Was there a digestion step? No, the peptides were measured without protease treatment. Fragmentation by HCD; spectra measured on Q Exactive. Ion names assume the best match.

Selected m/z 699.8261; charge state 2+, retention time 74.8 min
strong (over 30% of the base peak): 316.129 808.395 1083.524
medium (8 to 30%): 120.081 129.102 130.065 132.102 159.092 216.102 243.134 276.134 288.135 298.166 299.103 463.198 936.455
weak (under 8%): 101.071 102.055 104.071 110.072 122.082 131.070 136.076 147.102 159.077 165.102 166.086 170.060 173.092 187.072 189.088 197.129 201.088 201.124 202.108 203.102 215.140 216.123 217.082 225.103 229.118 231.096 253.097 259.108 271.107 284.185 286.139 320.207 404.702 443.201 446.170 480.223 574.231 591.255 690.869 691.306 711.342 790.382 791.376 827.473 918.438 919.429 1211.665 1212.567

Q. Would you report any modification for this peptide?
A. No, there is none to report.

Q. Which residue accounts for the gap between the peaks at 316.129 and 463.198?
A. The gap is 147.069, which matches phenylalanine (F), residue mass 147.068.

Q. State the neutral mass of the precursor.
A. That works out to 1397.638 Da: (m/z − 1.00728) × 2.

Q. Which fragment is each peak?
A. {"y1 +F": 166.09, "y6": 711.34, "y7 +P": 808.40, "y7++": 404.70, "y8 +Q": 936.46, "y9 +F": 1083.52, "y10 +E": 1212.57, "b2 +WE": 316.13, "b3 +F": 463.20, "b4 +Q": 591.26, "y7-H2O": 790.38, "y7-NH3": 791.38, "y8-H2O": 918.44, "y8-NH3": 919.43, "b4-NH3": 574.23, "a2": 288.14, "int. TS": 189.09, "int. FQ": 276.13, "imm. Q": 101.07, "imm. E": 102.06, "imm. F": 120.08, "imm. W": 159.09}

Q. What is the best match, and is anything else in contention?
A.
1. WEFQPSNRTSF | 99%